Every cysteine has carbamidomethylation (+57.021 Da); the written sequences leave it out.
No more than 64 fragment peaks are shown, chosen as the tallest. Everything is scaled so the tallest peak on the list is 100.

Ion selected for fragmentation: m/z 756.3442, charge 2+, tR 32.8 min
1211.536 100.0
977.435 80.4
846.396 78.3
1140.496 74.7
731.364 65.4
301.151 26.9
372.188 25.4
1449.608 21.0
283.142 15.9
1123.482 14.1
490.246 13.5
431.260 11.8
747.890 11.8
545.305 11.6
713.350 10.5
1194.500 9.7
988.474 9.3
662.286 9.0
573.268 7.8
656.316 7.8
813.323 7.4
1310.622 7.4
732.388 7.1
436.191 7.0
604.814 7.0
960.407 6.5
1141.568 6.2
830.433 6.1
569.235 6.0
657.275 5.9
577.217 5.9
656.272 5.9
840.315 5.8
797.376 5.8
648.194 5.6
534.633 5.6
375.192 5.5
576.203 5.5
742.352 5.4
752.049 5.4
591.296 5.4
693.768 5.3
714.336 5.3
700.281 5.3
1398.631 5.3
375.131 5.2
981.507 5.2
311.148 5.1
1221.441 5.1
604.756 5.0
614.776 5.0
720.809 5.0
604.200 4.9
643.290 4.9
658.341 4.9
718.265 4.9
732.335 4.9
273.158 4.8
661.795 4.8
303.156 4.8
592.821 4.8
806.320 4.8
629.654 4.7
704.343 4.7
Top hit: NSVAYMDGENGNLK [0.99]
Theoretical neutral mass: 1510.6722 Da
Share of listed intensity explained: 63%
Backbone bonds with an ion: 7 of 13
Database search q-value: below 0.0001
Measured neutral mass: 1510.674 Da
Residues the ladder does not order: N1-V3, G8-E9, G11-K14
Labelled peaks:
- a3, 273.158
- b3-H2O, 283.142
- b3, 301.151
- b4, 372.188
- y4, 431.260
- y5, 545.305
- y7-NH3, 714.336
- y7, 731.364
- y8, 846.396
- y9-NH3, 960.407
- y9, 977.435
- y10-NH3, 1123.482
- y10, 1140.496
- y11-NH3, 1194.500
- y11, 1211.536

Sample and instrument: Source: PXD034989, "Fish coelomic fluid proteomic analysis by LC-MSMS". Protein digestion was performed with trypsin. Measurements were performed with timsTOF Pro as the instrument.